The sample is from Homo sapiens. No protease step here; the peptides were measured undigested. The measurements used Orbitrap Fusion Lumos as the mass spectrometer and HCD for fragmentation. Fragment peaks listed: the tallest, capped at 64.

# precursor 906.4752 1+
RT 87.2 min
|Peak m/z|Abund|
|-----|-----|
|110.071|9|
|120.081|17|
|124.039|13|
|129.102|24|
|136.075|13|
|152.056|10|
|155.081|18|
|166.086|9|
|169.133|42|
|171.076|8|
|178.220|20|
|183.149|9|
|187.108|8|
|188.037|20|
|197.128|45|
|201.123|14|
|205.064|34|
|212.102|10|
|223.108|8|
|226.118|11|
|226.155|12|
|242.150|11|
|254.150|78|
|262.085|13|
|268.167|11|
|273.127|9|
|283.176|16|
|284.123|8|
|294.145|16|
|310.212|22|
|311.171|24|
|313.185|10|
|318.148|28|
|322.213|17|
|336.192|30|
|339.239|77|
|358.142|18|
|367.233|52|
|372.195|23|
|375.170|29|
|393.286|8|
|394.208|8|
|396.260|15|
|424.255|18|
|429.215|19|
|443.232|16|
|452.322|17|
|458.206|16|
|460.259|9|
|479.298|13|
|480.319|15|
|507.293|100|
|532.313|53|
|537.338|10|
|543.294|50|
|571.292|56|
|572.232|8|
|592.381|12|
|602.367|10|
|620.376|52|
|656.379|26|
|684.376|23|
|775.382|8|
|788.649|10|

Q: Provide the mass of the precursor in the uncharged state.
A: The neutral mass is 905.468 Da, from (m/z − 1.00728) × 1.

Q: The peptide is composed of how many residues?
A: Residue count: 9.

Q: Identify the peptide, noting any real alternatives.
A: GM[Oxidation]IGPVIGF
Reliability: confident

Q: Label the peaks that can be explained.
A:
mz,ion
507.293,b6-CH4SO
254.150,b3-CH4SO
571.292,b6
532.313,y5
367.233,int. IGPV
620.376,b7-CH4SO
543.294,a6
205.064,b2
336.192,y3
375.170,b4
318.148,b3
656.379,a7
311.171,b4-CH4SO
684.376,b7
310.212,int. PVI
120.081,F immonium
268.167,int. IGP
166.086,y1
223.108,y2

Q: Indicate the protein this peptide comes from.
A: Solute carrier organic anion transporter family member 1B3 (SLCO1B3, Q9NPD5), residues 216 to 224.

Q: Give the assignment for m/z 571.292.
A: m/z 571.292 = b6; the first 6 residues (GMIGPV), charge 1+.

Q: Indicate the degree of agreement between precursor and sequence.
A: By calculation the m/z is 906.4754, which means an error of -0.2 ppm.

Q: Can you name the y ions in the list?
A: y1, y2, y3 and y5.